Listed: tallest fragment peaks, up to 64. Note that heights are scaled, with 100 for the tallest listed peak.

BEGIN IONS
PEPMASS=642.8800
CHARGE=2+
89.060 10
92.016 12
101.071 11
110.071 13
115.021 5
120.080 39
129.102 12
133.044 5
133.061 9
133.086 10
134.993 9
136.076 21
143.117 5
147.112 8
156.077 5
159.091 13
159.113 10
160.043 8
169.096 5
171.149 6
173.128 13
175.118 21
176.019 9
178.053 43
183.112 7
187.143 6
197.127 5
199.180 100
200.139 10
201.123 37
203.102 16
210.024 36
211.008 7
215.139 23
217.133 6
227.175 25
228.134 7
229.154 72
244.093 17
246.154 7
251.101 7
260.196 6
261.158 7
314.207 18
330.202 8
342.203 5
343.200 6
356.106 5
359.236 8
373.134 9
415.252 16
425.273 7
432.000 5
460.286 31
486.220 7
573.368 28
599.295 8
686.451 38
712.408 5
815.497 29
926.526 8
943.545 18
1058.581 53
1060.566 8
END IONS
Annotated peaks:
101.07,imm(Q)
175.12,y1
199.18,a2
227.18,b2
246.15,y2
314.21,a3
342.20,b3
359.24,y3
373.13,int(DQE)
460.29,y4
486.22,int(IDQE)
573.37,y5
599.30,b5
686.45,y6
815.50,y7
926.53,b8
943.55,y8
1058.58,y9
Putative IDs:
1. LIDQELITIAR, probability 99%
Modifications: none
Molecular formula: C57H101N15O18
Precursor error: +0.4 ppm
Intensity explained: 41%
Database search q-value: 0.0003
Species: Mus musculus
Residues whose order the peaks leave open: none

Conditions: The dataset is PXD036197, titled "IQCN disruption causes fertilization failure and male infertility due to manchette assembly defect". The biological material was derived from Mus musculus. The protease used was trypsin. Instrument = Q Exactive HF. The peak lists were processed by MaxQuant, which moves fragments of known charge to their 1+ m/z.